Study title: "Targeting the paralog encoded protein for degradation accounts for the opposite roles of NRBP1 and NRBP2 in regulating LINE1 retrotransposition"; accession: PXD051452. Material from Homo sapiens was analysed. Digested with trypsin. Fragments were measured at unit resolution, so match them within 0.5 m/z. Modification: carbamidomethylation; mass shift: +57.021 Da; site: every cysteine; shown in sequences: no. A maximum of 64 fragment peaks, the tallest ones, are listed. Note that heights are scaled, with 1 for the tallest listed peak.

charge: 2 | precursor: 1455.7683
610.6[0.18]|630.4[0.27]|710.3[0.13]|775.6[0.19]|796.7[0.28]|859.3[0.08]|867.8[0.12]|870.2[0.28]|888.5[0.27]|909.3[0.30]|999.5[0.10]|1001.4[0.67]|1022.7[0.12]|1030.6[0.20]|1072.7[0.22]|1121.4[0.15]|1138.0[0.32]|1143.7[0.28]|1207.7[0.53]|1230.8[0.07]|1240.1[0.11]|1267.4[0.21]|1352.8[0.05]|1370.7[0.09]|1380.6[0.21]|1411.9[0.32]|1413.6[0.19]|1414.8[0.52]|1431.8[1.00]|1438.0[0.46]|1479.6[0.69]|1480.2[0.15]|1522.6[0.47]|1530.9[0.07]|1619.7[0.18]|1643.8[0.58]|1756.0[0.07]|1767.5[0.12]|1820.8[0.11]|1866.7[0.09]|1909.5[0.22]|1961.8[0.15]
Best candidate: (+26)-DELILEGNDIELVSNSAALIQQATTVK
Confidence: 35%
Could also be: none in contention
Labelled peaks:
  630.4 y6-17
  775.6 y7
  888.5 y8
  1001.4 y9 or y19^2
  1072.7 y10
  1121.4 b10-17
  1143.7 y11
  1207.7 y23^2
  1230.8 y12
  1267.4 b11
  1352.8 a12
  1380.6 b12
  1413.6 y14-18
  1414.8 y14-17
  1431.8 y14
  1479.6 b13
  1530.9 y15
  1643.8 y16
  1756.0 y17-17
  1820.8 b17-18